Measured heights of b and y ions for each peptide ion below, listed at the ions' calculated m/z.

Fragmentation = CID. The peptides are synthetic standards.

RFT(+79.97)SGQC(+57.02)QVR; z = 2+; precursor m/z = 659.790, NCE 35
mass=274.187;height=20(y2) mass=304.177;height=200(b2) mass=402.246;height=160(y3)
mass=459.170;height=10(b7 2+) mass=485.191;height=70(b3) mass=523.200;height=20(b8 2+)
mass=562.277;height=100(y4) mass=572.223;height=50(b4) mass=581.739;height=40(y9 2+)
mass=629.244;height=80(b5) mass=690.335;height=30(y5) mass=747.357;height=180(y6)
mass=757.303;height=90(b6) mass=834.389;height=1000(y7) mass=917.334;height=130(b7)
mass=1015.403;height=70(y8) mass=1045.392;height=60(b8) mass=1144.461;height=80(b9)

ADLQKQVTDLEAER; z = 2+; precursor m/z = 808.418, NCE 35
mass=300.155;height=50(b3) mass=304.162;height=30(y2) mass=375.199;height=130(y3)
mass=428.214;height=110(b4) mass=466.738;height=20(y8 2+) mass=504.241;height=120(y4)
mass=556.309;height=70(b5) mass=556.801;height=20(b10 2+) mass=594.815;height=310(y10 2+)
mass=617.325;height=650(y5) mass=621.322;height=30(b11 2+) mass=656.841;height=20(b12 2+)
mass=658.844;height=70(y11 2+) mass=684.367;height=230(b6) mass=715.386;height=660(y12 2+)
mass=721.362;height=40(b13 2+) mass=732.352;height=210(y6) mass=772.899;height=90(y13 2+)
mass=783.436;height=220(b7) mass=833.400;height=670(y7) mass=884.484;height=70(b8)
mass=932.468;height=740(y8) mass=999.511;height=300(b9) mass=1060.527;height=1000(y9)
mass=1112.595;height=70(b10) mass=1188.622;height=420(y10) mass=1241.637;height=100(b11)
mass=1312.674;height=20(b12) mass=1316.680;height=30(y11) mass=1441.717;height=50(b13)

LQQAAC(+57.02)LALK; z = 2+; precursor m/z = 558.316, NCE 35
mass=242.150;height=300(b2) mass=260.197;height=40(y2) mass=331.234;height=40(y3)
mass=370.208;height=90(b3) mass=437.744;height=50(y8 2+) mass=441.246;height=70(b4)
mass=444.318;height=40(y4) mass=501.774;height=80(y9 2+) mass=512.283;height=40(b5)
mass=604.349;height=110(y5) mass=672.313;height=20(b6) mass=675.386;height=210(y6)
mass=746.423;height=320(y7) mass=785.397;height=30(b7) mass=856.435;height=60(b8)
mass=874.482;height=1000(y8) mass=969.519;height=80(b9)